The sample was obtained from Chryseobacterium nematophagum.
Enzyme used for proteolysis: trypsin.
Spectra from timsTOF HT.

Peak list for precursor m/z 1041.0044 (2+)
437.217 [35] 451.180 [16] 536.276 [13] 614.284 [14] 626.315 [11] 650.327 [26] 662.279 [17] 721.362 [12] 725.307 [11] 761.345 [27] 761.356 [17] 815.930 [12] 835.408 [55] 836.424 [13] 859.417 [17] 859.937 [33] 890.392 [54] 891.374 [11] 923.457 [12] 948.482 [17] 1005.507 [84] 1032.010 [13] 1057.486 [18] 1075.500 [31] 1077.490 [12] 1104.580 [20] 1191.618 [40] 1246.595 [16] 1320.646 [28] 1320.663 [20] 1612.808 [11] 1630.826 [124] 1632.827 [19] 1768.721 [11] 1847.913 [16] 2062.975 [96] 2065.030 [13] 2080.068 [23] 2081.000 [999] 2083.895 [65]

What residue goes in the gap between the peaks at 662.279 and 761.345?
Gap: 99.066 | Match: valine (V) | Residue mass: 99.068

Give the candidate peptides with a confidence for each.
FSESPNVQ(+0.98)SVGINANVFDR
Confidence: 0.99

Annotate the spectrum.
y3	437.217
b4	451.180
y4	536.276
int PNVQ(+0.98)SV	626.315
y5	650.327
b6	662.279
y6	721.362
b7	761.345
y7	835.408
y16 2+	859.417
b8	890.392
y8	948.482
y9	1005.507
precursor-H2O 2+	1032.010
y10	1104.580
y11	1191.618
b12	1246.595
y12	1320.646
y15-H2O	1612.808
y15	1630.826
precursor	2081.000

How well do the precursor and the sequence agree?
The computed m/z is 1041.0004; the error is therefore +3.9 ppm.